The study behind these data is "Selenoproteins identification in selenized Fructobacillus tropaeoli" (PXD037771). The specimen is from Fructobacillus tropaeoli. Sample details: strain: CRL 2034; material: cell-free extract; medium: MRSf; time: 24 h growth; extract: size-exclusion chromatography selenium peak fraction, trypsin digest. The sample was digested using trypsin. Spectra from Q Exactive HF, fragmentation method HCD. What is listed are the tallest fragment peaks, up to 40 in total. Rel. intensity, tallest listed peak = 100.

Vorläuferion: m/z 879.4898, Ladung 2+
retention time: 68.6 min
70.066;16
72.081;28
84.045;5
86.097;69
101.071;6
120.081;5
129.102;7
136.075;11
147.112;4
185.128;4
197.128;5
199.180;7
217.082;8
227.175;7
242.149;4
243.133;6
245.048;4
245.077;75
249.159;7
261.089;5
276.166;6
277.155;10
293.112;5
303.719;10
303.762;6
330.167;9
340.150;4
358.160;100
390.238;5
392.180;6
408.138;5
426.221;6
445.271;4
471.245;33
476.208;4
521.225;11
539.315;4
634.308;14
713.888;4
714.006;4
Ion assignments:
  147.112 y1 +K
  245.077 b2 +DE
  358.160 b3 +L
  471.245 b4 +I
  634.308 b5 +Y
  129.102 y1-18
  340.150 b3-18
  217.082 a2
  330.167 a3
  185.128 LA internal
  199.180 LI-28 internal
  227.175 LI internal
  243.133 EL internal
  249.159 IY-28 internal
  277.155 IY internal
  390.238 LIY internal
  539.315 PLTNL internal
  70.066 immonium P
  84.045 immonium E-18
  86.097 immonium L/I
  136.075 immonium Y
Putative peptide: DELIYLPTGPLTNLAK (high, 90%)
Modifications: none
Formula: C81H132N18O25
Calculated mass: 1756.9611 Da
Precursor error: +2.2 ppm
Cleavages seen: 5 of 15
Species: Fructobacillus tropaeoli
Order not fixed by the main ion series: D1-E2, L6-A15